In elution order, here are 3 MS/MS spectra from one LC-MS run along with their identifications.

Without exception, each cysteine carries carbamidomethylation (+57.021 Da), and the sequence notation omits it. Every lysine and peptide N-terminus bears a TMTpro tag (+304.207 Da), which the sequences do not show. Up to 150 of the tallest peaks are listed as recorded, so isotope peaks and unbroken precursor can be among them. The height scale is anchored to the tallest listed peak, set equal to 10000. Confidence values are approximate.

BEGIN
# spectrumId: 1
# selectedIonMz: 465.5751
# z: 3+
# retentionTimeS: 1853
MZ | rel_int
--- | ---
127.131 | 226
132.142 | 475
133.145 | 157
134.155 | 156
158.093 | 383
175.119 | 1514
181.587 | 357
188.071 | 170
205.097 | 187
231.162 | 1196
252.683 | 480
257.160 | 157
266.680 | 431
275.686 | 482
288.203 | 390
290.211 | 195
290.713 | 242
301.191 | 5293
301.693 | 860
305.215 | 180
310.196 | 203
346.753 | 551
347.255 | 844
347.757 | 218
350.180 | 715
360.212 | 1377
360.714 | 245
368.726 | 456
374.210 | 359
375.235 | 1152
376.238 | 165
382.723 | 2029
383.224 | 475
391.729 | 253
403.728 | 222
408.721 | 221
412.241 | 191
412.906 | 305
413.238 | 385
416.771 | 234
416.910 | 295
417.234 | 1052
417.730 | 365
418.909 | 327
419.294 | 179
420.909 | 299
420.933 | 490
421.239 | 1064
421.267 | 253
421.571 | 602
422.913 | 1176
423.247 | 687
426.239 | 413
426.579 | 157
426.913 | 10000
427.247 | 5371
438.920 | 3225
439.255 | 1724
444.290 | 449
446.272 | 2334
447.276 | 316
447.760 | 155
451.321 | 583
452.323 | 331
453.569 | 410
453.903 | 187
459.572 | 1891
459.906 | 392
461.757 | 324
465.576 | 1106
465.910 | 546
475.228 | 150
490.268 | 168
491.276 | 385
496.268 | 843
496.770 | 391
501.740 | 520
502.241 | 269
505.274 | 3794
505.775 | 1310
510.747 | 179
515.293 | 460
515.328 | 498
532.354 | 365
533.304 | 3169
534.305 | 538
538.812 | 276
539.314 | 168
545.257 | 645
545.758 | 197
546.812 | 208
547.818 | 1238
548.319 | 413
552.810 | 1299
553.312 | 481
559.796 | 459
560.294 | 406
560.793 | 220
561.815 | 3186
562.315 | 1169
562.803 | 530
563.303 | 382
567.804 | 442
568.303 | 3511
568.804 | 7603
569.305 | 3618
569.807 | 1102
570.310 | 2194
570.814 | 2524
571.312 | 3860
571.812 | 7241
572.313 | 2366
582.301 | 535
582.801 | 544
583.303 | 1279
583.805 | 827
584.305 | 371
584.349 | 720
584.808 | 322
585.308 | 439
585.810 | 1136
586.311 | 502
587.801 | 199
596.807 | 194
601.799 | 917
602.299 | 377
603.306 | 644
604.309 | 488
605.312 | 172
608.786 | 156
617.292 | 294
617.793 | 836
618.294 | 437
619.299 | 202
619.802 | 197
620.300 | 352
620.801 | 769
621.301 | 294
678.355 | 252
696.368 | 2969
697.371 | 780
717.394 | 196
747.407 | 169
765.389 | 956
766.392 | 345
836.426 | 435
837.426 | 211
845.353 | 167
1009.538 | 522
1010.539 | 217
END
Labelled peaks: 175.12 y1 +R | 288.20 y2 +I | 375.24 y3 +S | 446.27 y4 +A | 533.30 y5 +S | 696.37 y6 +Y | 231.16 b1 2+ +R | 532.35 b2 +A | 266.68 b2 2+ | 350.18 b3 2+ +S(ph) | 475.23 b5 2+ +YS | 510.75 b6 2+ +A | 158.09 y1-NH3 | 515.29 y5-H2O | 678.36 y6-H2O | 765.39 y7-H3PO4 | 845.35 y7-H2O | 836.43 y8-H3PO4 | 515.33 b2-NH3 | 301.19 b3-H3PO4 2+ | 382.72 b4-H3PO4 2+ | 426.24 b5-H3PO4 2+ | 461.76 b6-H3PO4 2+ | 501.74 b6-H2O 2+ | 1009.54 b7-H3PO4 | 505.27 b7-H3PO4 2+ | 545.26 b7-H2O 2+ | 561.82 b8-H3PO4 2+ | 601.80 b8-H2O 2+ | 459.57 precursor-H2O 3+ | 465.58 precursor 3+ | 305.22 tag ion | 127.13 reporter ion | 132.14 reporter ion | 133.15 reporter ion | 134.16 reporter ion | 301.69 b3-H3PO4 2+ isotope | 376.24 y3 isotope | 383.22 b4-H3PO4 2+ isotope | 447.28 y4 isotope | 459.91 precursor-H2O 3+ isotope | 465.91 precursor 3+ isotope | 502.24 b6-H2O 2+ isotope | 505.78 b7-H3PO4 2+ isotope | 534.31 y5 isotope | 545.76 b7-H2O 2+ isotope | 562.32 b8-H3PO4 2+ isotope | 602.30 b8-H2O 2+ isotope | 697.37 y6 isotope | 766.39 y7-H3PO4 isotope | 837.43 y8-H3PO4 isotope | 1010.54 b7-H3PO4 isotope
Proposed peptides:
1. RAS(ph)YSASIR [0.99]
Chemical formula: C50[13C]7H97N16[15N]2O20P
Monoisotopic mass: 1393.7040 Da
Mass error: -0.4 ppm

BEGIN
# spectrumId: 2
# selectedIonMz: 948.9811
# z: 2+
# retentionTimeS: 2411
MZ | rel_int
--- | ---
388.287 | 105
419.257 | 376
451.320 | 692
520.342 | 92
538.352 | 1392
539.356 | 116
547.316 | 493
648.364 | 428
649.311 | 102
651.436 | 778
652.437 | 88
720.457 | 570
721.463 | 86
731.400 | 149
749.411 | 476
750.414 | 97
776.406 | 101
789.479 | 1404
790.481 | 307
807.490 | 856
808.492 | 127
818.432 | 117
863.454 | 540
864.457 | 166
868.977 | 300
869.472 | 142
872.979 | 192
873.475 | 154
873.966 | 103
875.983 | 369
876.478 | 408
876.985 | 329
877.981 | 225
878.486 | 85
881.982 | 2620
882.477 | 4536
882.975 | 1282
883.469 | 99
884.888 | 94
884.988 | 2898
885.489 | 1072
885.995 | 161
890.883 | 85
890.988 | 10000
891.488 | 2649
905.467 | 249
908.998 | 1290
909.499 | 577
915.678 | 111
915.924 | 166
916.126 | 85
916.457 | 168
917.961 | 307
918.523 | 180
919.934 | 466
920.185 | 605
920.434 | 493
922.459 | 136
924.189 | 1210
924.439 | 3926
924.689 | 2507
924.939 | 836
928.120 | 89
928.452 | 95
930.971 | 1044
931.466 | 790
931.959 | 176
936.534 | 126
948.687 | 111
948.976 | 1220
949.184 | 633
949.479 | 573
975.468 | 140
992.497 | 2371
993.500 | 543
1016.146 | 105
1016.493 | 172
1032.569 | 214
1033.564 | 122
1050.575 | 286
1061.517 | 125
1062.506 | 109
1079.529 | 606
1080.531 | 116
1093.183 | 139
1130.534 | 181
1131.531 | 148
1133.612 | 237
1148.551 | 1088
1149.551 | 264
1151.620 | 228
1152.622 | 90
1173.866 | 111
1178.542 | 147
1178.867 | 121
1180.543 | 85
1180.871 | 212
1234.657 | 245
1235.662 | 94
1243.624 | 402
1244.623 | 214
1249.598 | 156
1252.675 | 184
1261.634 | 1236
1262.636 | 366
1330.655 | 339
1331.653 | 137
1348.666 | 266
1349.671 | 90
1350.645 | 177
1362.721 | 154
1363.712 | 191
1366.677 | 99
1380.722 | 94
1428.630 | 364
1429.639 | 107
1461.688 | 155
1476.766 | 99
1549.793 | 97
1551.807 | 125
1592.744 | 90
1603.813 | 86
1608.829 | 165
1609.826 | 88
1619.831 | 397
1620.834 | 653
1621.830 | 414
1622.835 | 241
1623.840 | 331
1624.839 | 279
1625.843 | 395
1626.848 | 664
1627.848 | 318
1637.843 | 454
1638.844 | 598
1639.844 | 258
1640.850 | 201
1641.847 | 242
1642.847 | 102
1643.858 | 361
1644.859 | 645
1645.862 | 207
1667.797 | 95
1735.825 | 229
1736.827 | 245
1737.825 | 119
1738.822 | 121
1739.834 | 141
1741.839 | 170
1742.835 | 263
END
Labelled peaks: 451.32 y1 +K | 538.35 y2 +S | 651.44 y3 +I | 818.43 y4 +S(ph) | 905.47 y5 +S | 1148.55 y7 +NE | 1249.60 y8 +T | 1350.65 y9 +T | 419.26 b1 +N | 547.32 b2 +Q | 648.36 b3 +T | 749.41 b4 +T | 863.45 b5 +N | 992.50 b6 +E | 1079.53 b7 +S | 520.34 y2-H2O | 720.46 y4-H3PO4 | 807.49 y5-H3PO4 | 936.53 y6-H3PO4 | 1016.49 y6-H2O | 1050.58 y7-H3PO4 | 1130.53 y7-H2O | 1151.62 y8-H3PO4 | 1252.68 y9-H3PO4 | 1380.72 y10-H3PO4 | 1461.69 y10-NH3 | 731.40 b4-H2O | 975.47 b6-NH3 | 1061.52 b7-H2O | 1062.51 b7-NH3 | 1261.63 b9-H3PO4 | 1348.67 b10-H3PO4 | 1428.63 b10-H2O | 948.98 precursor 2+ | 539.36 y2 isotope | 652.44 y3 isotope | 721.46 y4-H3PO4 isotope | 750.41 b4 isotope | 808.49 y5-H3PO4 isotope | 864.46 b5 isotope | 949.48 precursor 2+ isotope | 993.50 b6 isotope | 1080.53 b7 isotope | 1131.53 y7-H2O isotope | 1149.55 y7 isotope | 1152.62 y8-H3PO4 isotope | 1262.64 b9-H3PO4 isotope | 1349.67 b10-H3PO4 isotope | 1429.64 b10-H2O isotope
Proposed peptides:
1. NQTTNESS(ph)ISK [0.99]
Chemical formula: C63[13C]14H132N17[15N]4O31P
Monoisotopic mass: 1895.9487 Da
Mass error: -0.5 ppm

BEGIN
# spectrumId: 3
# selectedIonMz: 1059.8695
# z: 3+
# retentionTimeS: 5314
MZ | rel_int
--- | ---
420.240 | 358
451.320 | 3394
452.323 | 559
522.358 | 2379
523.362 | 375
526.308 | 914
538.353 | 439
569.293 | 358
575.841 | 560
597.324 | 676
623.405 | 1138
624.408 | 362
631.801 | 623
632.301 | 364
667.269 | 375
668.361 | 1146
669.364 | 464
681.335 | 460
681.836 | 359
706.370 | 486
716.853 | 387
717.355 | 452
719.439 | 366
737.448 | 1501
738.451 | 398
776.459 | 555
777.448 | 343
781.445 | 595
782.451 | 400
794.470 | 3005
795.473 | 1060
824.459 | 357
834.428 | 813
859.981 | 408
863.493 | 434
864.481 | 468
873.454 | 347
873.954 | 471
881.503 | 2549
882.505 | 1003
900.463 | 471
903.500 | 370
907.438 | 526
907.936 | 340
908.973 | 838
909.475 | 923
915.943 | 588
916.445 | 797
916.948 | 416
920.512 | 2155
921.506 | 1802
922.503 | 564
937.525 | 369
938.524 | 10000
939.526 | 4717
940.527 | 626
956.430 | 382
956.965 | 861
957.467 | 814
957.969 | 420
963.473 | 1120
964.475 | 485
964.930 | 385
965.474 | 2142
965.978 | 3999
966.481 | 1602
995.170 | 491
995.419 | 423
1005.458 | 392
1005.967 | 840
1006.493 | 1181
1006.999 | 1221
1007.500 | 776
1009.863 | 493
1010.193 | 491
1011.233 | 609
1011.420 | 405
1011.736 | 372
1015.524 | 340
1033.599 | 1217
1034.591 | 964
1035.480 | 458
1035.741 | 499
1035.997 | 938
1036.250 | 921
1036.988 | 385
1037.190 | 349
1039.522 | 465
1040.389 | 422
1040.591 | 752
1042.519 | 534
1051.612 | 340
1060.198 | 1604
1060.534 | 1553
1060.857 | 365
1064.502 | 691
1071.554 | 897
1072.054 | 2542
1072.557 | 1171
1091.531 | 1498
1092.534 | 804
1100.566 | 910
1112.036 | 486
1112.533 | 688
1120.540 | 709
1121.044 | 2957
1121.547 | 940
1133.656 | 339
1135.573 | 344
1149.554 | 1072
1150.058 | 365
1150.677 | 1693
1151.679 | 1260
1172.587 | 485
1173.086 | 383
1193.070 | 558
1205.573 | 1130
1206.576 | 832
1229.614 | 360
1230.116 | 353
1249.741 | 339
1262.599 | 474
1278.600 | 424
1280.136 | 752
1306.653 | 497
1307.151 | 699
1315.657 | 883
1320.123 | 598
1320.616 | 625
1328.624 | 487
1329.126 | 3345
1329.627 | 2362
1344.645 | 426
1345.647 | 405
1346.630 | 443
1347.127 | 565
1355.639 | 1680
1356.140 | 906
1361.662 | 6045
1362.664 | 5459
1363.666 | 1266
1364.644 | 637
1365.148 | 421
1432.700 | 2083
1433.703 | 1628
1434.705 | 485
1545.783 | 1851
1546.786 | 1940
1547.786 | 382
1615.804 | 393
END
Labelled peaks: 451.32 y1 +K | 522.36 y2 +A | 623.41 y3 +T | 737.45 y4 +N | 794.47 y5 +G | 881.50 y6 +S | 938.52 y7 +G | 1051.61 y8 +I | 526.31 y8 2+ | 1150.68 y9 +V | 575.84 y9 2+ | 1249.74 y10 +V | 873.45 y14 2+ | 908.97 y15 2+ +A | 1172.59 y20 2+ | 420.24 b1 +D | 706.37 b4 +ATN | 834.43 b5 +Q | 963.47 b6 +E | 1091.53 b7 +Q | 1205.57 b8 +N | 1262.60 b9 +G | 1361.66 b10 +V | 1432.70 b11 +A | 1545.78 b12 +L | 719.44 y4-H2O | 776.46 y5-H2O | 777.45 y5-NH3 | 863.49 y6-H2O | 864.48 y6-NH3 | 920.51 y7-H2O | 1033.60 y8-H2O | 1133.66 y9-NH3 | 1615.80 y13-NH3 | 824.46 y14-H3PO4 2+ | 859.98 y15-H3PO4 2+ | 900.46 y15-NH3 2+ | 1344.65 b10-NH3 | 452.32 y1 isotope | 523.36 y2 isotope | 624.41 y3 isotope | 738.45 y4 isotope | 795.47 y5 isotope | 873.95 y14 2+ isotope | 882.51 y6 isotope | 909.48 y15 2+ isotope | 939.53 y7 isotope | 940.53 y7 2nd isotope | 964.48 b6 isotope | 1092.53 b7 isotope | 1151.68 y9 isotope | 1173.09 y20 2+ isotope | 1206.58 b8 isotope | 1345.65 b10-NH3 isotope | 1362.66 b10 isotope | 1363.67 b10 2nd isotope | 1433.70 b11 isotope | 1434.71 b11 2nd isotope | 1546.79 b12 isotope | 1547.79 b12 2nd isotope
Proposed peptides:
1. DATNQEQNGVALS(ph)SEVVIGSGNTAK [0.90]
2. DATNQEQNGVALSS(ph)EVVIGSGNTAK [0.10]
Chemical formula: C117[13C]14H220N33[15N]4O51P
Monoisotopic mass: 3176.5848 Da
Mass error: +0.6 ppm

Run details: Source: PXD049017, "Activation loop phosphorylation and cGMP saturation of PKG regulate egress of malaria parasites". The sample comes from Plasmodium falciparum 3D7. Sample conditions: strain: 3D7; material: schizonts; treatment: compound 2 for 2 h then washout for 15 min; extract: phosphopeptides (SMOAC TiO2 and Fe-NTA), high pH reversed-phase fraction; tmt mix: PKG-GFP control, pkg T695A and pkg T695E lines (rapamycin treated), 3 biological x 2 technical replicates; fraction: 4. Protein cleavage by trypsin. Fragmentation was carried out by CID, with Orbitrap Eclipse as the instrument.